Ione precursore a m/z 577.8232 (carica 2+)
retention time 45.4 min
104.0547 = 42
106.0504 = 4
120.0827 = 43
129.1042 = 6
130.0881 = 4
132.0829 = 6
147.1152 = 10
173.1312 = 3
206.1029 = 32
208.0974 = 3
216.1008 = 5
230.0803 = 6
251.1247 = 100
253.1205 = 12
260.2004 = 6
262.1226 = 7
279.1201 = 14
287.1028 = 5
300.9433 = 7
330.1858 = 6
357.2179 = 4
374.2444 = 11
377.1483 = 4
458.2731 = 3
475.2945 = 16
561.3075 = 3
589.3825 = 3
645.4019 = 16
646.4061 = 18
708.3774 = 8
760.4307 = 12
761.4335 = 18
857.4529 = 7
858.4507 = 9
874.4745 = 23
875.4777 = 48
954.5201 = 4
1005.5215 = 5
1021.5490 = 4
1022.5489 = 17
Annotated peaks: 147.1152 = y_1 +K | 561.3075 = y_5 | 708.3774 = y_6 +F | 954.5201 = y_8 +FV | 130.0881 = y_1-NH3 | 330.1858 = b_3-H2O | 173.1312 = a_2 | 120.0827 = imm F
Ranked matches: {"VTFVFTAQNK": 0.90}
Modified residues: none
Chemical formula: C54H83N13O15
Monoisotopic mass: 1153.6132 Da
Precursor error: +16.2 ppm
Backbone bonds with an ion: 4 of 9
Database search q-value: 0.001
Order taken from the database: V1-T2, F3-V4, T6-N9

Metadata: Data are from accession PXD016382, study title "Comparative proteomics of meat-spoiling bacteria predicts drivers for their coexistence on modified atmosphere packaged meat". Proteins were proteolysed with trypsin. Tandem mass spectra were obtained on Q Exactive HF-X by means of HCD fragmentation.